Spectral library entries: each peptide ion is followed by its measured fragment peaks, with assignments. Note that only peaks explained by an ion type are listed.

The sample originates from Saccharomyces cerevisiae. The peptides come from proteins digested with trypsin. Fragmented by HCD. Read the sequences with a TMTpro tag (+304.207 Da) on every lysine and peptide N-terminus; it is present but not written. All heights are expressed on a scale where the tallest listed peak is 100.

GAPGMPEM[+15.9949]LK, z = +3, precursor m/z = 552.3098
451.320, int 100 = y(1)
587.347, int 90 = b(4)
718.387, int 69 = b(5)
433.273, int 51 = b(2)
227.102, int 44 = PE internal
564.404, int 41 = y(2)
690.392, int 40 = a(5)
374.138, int 31 = PEM[+15.9949] internal
199.107, int 25 = PE-CO internal
647.441, int 21 = y(3)-CH4SO
305.214, int 15 = intact tag
711.439, int 15 = y(3)
362.236, int 13 = b(1)
469.271, int 13 = y(5) 2+
405.278, int 11 = a(2)
873.534, int 10 = y(5)-CH4SO
437.271, int 10 = y(5)-CH4SO 2+
776.483, int 8 = y(4)-CH4SO
840.482, int 5 = y(4)
944.482, int 5 = b(7)
259.075, int 5 = EM[+15.9949]-H2O internal
324.225, int 4 = y(3)-CH4SO 2+
277.085, int 4 = EM[+15.9949] internal
937.533, int 3 = y(5)
356.224, int 3 = y(3) 2+
559.348, int 3 = a(4)
822.471, int 3 = y(4)-H2O
356.127, int 3 = PEM[+15.9949]-H2O internal
Confidence in the match: 0.99

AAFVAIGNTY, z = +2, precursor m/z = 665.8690
764.461, int 100 = b(5)
594.356, int 77 = b(3)
693.424, int 74 = b(4)
447.288, int 35 = b(2)
265.118, int 21 = y(2)-H2O
376.251, int 20 = b(1)
283.128, int 16 = y(2)
216.097, int 16 = NT internal
380.144, int 15 = y(3)-NH3
182.081, int 15 = y(1)
379.161, int 10 = y(3)-H2O
273.118, int 9 = GNT internal
136.076, int 7 = imm Y
Confidence in the match: 0.99

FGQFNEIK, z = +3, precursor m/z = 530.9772
451.320, int 100 = y(1)
637.363, int 84 = b(3)
120.080, int 51 = imm F
564.404, int 33 = y(2)
452.283, int 28 = b(1)
509.304, int 22 = b(2)
784.431, int 21 = b(4)
609.368, int 15 = a(3)
1027.517, int 12 = b(6)
693.447, int 11 = y(3)
305.214, int 10 = intact tag
898.475, int 9 = b(5)
262.118, int 9 = FN internal
244.092, int 8 = NE internal
226.081, int 8 = NE-H2O internal
756.436, int 7 = a(4)
675.437, int 5 = y(3)-H2O
807.490, int 5 = y(4)
424.288, int 5 = a(1)
216.097, int 3 = NE-CO internal
999.520, int 3 = a(6)
767.405, int 2 = b(4)-NH3
391.160, int 2 = FNE internal
186.087, int 2 = GQ internal
1010.493, int 2 = b(6)-NH3
870.479, int 2 = a(5)
881.447, int 2 = b(5)-NH3
Confidence in the match: 0.99